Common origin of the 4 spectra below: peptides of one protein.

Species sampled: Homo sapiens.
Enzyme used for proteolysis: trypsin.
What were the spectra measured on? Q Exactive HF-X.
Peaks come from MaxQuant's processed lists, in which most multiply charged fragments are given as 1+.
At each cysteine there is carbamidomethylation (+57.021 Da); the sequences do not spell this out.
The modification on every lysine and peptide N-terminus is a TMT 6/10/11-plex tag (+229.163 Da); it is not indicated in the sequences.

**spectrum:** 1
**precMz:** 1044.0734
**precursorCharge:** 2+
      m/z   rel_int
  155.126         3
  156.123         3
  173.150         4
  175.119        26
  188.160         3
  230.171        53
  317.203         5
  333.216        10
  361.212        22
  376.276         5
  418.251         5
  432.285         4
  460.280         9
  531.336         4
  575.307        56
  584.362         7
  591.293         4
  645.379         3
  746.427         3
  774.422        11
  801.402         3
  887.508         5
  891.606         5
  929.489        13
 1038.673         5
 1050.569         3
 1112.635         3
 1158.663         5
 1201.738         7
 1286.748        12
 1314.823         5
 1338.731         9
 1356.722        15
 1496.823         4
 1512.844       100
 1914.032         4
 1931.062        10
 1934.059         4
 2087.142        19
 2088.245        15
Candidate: MVDPEKPQLGMIDR (confidence 0.99)
Peak identities: y1 = 175.119, intact tag = 230.171, a1 = 333.216, b1 = 361.212, a2 = 432.285, b2 = 460.280, b3 = 575.307, internal PEK = 584.362, y5 = 591.293, b5 = 801.402, y8 = 929.489, b6 = 1158.663, y9 = 1286.748, y11 = 1512.844, precursor = 2087.142

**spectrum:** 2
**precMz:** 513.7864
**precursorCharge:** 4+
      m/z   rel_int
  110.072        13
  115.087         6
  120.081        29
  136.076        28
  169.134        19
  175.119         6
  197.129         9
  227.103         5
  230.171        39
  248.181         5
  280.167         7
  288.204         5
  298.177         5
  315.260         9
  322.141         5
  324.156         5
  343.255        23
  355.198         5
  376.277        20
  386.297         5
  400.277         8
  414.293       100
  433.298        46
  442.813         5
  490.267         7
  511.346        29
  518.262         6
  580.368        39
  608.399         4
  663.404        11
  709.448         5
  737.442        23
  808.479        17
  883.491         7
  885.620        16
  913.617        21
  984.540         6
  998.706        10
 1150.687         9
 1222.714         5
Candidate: IAPPEAPVTGYM[Oxidation]FGK (confidence 0.99)
Peak identities: F immonium = 120.081, Y immonium = 136.076, internal PV-CO = 169.134, internal PV = 197.129, internal PE = 227.103, intact tag = 230.171, internal PVT-H2O = 280.167, internal PVT = 298.177, a1 = 315.260, internal TGY = 322.141, internal PPE = 324.156, b1 = 343.255, internal PVTG = 355.198, y1 = 376.277, a2 = 386.297, b2 = 414.293, y2 = 433.298, b3 = 511.346, internal PVTGY = 518.262, y3 = 580.368, b4 = 608.399, y4-CH4SO = 663.404, a5 = 709.448, b5 = 737.442, b6 = 808.479, y6-CH4SO = 883.491, y7-CH4SO = 984.540

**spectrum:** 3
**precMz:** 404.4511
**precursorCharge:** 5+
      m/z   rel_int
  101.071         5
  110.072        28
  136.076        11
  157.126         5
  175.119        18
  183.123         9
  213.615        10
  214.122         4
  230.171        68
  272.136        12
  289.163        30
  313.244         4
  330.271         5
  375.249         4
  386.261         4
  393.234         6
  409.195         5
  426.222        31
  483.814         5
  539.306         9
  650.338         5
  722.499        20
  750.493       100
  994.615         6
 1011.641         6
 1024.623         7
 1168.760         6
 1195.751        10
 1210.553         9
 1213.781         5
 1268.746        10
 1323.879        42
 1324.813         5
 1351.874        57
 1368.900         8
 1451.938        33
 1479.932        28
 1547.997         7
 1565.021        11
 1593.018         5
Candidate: YKPFKQLHNR (confidence 0.99)
Peak identities: Q immonium = 101.071, H immonium = 110.072, Y immonium = 136.076, y1 = 175.119, y3++ = 213.615, intact tag = 230.171, y2-NH3 = 272.136, y2 = 289.163, b1 = 393.234, y3-NH3 = 409.195, y3 = 426.222, y4 = 539.306, y5-NH3 = 650.338, a2 = 722.499, b2 = 750.493, b4 = 994.615, y6 = 1024.623, y8 = 1268.746, a5 = 1323.879, b5 = 1351.874, a6 = 1451.938, b6 = 1479.932, a7 = 1565.021, b7 = 1593.018

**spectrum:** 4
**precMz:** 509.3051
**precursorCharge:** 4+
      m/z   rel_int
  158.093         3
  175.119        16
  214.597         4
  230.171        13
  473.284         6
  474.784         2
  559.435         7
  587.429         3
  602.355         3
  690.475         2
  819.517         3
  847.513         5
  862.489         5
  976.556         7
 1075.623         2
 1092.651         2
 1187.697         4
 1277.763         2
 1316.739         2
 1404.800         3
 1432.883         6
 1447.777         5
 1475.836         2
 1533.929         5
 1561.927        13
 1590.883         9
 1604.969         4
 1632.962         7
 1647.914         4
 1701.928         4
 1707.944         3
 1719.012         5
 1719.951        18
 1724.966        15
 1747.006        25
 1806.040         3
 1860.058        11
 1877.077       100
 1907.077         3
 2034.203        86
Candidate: KMEEVKEANIR (confidence 0.99)
Peak identities: y1-NH3 = 158.093, y1 = 175.119, intact tag = 230.171, y4 = 473.284, a1 = 559.435, b1 = 587.429, a2 = 690.475, a3 = 819.517, b3 = 847.513, b4 = 976.556, b5 = 1075.623, y8 = 1187.697, y9 = 1316.739, b6 = 1432.883, y10 = 1447.777, a7 = 1533.929, b7 = 1561.927, a8 = 1604.969, b8 = 1632.962, a9 = 1719.012, b9 = 1747.006, precursor = 2034.203

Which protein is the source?
Poly [ADP-ribose] polymerase 1 (PARP1, P09874).

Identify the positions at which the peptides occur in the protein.
MVDPEKPQLGMIDR (143-156), KMEEVKEANIR (442-452), YKPFKQLHNR (848-857), IAPPEAPVTGYMFGK (879-893).

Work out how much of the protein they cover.
Coverage by residue: 50 of 1014 (5%).